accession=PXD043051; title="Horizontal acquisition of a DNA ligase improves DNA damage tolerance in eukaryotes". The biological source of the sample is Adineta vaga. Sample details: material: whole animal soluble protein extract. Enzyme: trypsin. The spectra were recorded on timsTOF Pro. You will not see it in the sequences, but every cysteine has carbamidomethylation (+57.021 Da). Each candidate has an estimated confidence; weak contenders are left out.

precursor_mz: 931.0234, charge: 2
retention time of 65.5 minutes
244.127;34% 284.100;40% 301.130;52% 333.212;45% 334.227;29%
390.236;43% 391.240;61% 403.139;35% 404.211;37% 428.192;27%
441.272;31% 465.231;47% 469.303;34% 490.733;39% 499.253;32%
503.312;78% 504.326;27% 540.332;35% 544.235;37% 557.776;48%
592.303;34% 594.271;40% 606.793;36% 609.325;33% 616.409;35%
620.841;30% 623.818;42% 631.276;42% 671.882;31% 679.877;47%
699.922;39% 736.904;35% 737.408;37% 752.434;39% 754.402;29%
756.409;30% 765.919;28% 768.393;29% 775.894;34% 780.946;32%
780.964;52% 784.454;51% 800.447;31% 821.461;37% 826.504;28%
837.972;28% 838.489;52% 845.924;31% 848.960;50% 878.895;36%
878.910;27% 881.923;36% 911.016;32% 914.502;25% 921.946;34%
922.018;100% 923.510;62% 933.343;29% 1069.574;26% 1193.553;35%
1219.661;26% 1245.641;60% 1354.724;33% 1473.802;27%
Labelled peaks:
333.21 → y3
390.24 → y4
503.31 → y5
616.41 → y6
780.96 → y14^2+
837.97 → y15^2+
301.13 → b2
1245.64 → b10
679.88 → b11^2+
826.50 → y8-NH3
540.33 → y10-NH3^2+
284.10 → b2-NH3
557.78 → b9-H2O^2+
756.41 → b13-NH3^2+
848.96 → b15-H2O^2+
922.02 → precursor-H2O^2+
244.13 → int GVS
Peptide call: WNYSITRPNLIIGVSK
Confidence in the match: 0.90
Modifications: none; Theoretical neutral mass: 1860.0258 Da; Mass error: +3.5 ppm; Intensity explained: 33%; Bonds covered: 6 of 15